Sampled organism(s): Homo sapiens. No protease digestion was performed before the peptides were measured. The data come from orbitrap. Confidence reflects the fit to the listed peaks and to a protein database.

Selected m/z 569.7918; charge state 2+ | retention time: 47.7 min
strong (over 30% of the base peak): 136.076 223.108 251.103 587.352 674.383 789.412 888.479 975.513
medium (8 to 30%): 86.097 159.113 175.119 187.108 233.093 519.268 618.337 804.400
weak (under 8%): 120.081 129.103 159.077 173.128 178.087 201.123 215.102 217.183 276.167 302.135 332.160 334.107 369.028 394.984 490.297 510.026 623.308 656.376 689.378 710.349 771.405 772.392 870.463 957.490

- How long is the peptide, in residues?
  It contains 10 residues.

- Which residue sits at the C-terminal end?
  Arginine, written R.

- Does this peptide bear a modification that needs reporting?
  Negative.

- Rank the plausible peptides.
  YSVDSPTLTR
Estimated confidence: 99%

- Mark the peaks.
  m/z 86.097: imm. L/I
m/z 136.076: imm. Y
m/z 159.113: internal SV-CO
m/z 175.119: y(1)
m/z 187.108: internal SV
m/z 215.102: internal VD
m/z 223.108: a(2)
m/z 233.093: b(2)-H2O
m/z 251.103: b(2)
m/z 276.167: y(2)
m/z 302.135: internal SVD
m/z 332.160: b(3)-H2O
m/z 490.297: y(4)
m/z 587.352: y(5)
m/z 656.376: y(6)-H2O
m/z 674.383: y(6)
m/z 771.405: y(7)-H2O
m/z 772.392: y(7)-NH3
m/z 789.412: y(7)
m/z 870.463: y(8)-H2O
m/z 888.479: y(8)
m/z 975.513: y(9)

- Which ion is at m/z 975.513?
  The peak at m/z 975.513 belongs to y(9), i.e. the last 9 residues (SVDSPTLTR), charge 1+.

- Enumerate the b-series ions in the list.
  b2.

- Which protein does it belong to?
  Cytochrome b (MT-CYB, P00156), residues 168 to 177.

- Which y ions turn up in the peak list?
  y1, y2, y4, y5, y6, y7, y8 and y9.